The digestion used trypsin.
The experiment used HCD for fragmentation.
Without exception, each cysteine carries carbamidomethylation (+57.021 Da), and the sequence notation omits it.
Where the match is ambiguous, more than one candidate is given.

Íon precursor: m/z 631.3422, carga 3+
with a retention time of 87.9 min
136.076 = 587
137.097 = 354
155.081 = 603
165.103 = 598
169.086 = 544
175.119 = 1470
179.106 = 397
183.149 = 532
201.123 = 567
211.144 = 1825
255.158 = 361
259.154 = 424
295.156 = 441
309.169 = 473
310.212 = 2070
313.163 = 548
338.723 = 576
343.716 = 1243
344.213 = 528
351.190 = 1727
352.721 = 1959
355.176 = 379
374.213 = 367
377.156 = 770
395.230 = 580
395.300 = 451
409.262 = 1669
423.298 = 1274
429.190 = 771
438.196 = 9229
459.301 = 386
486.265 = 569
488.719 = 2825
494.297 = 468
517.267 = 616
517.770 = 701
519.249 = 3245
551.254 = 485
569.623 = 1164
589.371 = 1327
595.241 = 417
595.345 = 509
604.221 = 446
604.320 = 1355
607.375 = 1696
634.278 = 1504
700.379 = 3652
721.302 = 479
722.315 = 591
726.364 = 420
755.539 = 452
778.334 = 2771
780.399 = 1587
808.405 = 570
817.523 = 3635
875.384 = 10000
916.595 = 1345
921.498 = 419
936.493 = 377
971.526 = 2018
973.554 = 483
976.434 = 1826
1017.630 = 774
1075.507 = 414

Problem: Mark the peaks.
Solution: y1 = 175.12 | y4 = 519.25 | y5 = 634.28 | y6 = 721.30 | y7 = 778.33 | y8 = 875.38 | y8++ = 438.20 | y9 = 976.43 | y9++ = 488.72 | y10 = 1075.51 | b2 = 211.14 | b3 = 310.21 | b4 = 423.30 | b6 = 607.38 | b8 = 817.52 | b9 = 916.60 | b10 = 1017.63 | y8-H2O++ = 429.19 | y14-H2O++ = 726.36 | b6-H2O = 589.37 | a2 = 183.15 | a4 = 395.30 | internal PG = 155.08 | internal VT = 201.12 | internal LPSP = 395.23 | internal PSPLV = 494.30 | internal PSPLVT = 595.35

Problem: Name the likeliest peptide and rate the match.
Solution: PLVLPSPLVTPGSN[+0.9840]SQER
Match confidence: 95%

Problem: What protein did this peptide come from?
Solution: Serine/threonine-protein phosphatase 1 regulatory subunit 10 (PPP1R10, Q96QC0), residues 466 to 483.

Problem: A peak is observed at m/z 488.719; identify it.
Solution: The ion y9++ accounts for m/z 488.719: the last 9 residues (TPGSNSQER), charge 2+.

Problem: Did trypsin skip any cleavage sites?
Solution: Count: 0.

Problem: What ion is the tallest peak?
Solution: The ion y8 gives the peak at m/z 875.384; it corresponds to the last 8 residues (PGSNSQER), charge 1+.